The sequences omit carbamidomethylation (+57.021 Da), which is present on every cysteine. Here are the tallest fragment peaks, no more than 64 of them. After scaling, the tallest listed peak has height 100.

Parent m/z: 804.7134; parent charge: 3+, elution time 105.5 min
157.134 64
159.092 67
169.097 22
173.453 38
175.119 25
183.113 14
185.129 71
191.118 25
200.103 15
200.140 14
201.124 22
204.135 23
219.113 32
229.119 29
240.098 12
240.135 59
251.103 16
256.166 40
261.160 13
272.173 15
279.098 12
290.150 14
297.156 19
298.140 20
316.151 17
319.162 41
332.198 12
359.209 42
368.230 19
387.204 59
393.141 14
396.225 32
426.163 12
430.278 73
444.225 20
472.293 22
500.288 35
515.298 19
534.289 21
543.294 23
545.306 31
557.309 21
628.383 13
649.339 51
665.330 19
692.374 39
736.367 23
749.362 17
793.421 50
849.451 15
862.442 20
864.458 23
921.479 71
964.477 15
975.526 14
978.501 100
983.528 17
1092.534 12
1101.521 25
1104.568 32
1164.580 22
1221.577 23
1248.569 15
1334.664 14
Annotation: y1 +R (175.119), y4 +AAL (430.278), y5 +D (545.306), y6 +F (692.374), y7 +T (793.421), y8 +A (864.458), y9 +G (921.479), y10 +G (978.501), y11 +W (1164.580), b2 +LD (229.119), b3 +S (316.151), b10 (1101.521), b11 +M[+15.9949] (1248.569), b3-H2O (298.140), a2 (201.124), immonium W (159.092)
Likeliest peptide: LDSVGYHSLEM[+15.9949]WGGATFDAALR - confident
Mods: oxidation on M11 | Theoretical neutral mass: 2411.1216 Da | Explained intensity: 35% | Bond coverage: 12 of 21 | Precursor neutral mass: 2411.118 Da | Residues whose order the peaks leave open: L1-D2, V4-E10, A19-L21
Probable second peptide in the scan: ALAFAQQADYLEQDLAMSKDGK, 3+, precursor 805.06. Ions: b2 (185.129), y2 (204.135), b3 (256.166), y3 (319.162), y5 (534.289), y6 (665.330), y7 (736.367), y8 (849.451), y9 (964.477), y10 (1092.534), y11 (1221.577), y12 (1334.664)

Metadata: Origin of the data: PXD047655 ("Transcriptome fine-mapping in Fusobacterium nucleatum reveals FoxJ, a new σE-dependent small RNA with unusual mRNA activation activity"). Source species: Fusobacterium nucleatum subsp. nucleatum ATCC 23726. Conditions of this sample: strain: ATCC 23726; material: cells; genome: NZ_CP028109.1. The protease used was trypsin. Acquisition: HCD on Orbitrap Fusion.